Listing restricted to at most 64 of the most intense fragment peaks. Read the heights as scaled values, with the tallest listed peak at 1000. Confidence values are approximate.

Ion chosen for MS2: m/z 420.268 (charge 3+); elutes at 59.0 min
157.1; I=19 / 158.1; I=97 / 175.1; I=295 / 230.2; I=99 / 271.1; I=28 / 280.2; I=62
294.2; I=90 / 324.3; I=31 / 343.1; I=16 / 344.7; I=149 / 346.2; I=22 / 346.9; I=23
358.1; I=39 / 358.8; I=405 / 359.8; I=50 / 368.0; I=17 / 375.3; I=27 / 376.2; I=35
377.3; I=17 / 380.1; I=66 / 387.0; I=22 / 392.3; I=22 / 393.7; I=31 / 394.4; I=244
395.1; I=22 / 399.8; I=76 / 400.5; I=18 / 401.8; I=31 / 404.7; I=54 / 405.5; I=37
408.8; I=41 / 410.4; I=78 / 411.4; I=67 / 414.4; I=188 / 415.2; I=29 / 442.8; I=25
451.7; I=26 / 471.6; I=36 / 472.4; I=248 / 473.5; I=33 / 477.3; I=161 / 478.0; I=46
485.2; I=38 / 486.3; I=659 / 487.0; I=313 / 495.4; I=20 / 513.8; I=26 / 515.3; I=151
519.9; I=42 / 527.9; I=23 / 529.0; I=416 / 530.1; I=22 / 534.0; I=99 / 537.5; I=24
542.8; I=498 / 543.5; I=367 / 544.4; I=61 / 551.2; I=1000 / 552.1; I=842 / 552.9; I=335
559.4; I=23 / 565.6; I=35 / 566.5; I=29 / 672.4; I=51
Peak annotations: 175.1: y1; 375.3: y3; 472.4: y4; 543.5: y5; 672.4: y6; 294.2: b1++; 358.8: b2++; 394.4: b3++; 486.3: b5++; 542.8: b6++; 158.1: y1-NH3; 534.0: b6-H2O++; 414.4: prec-H2O+++; 473.5: y4 iso1; 544.4: y5 iso1
Likeliest peptide: [TMT6plex]-K[TMT6plex]EAPSIR - confident, 99%
PTMs: a TMT 6/10/11-plex tag on the N-terminus and a TMT 6/10/11-plex tag on K1 | Theoretical neutral mass: 1257.7811 Da | Bonds covered: 6 of 6 | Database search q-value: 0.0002 | Protein: Protein ELYS (AHCTF1, Q8WYP5) | Residues: 2000-2006

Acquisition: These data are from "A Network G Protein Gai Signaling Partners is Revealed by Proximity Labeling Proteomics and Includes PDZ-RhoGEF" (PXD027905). Species: Homo sapiens. Enzymatic digestion was performed using trypsin. Instrument = Orbitrap Fusion; fragmentation = CID. Fragment tolerance: 0.5 m/z.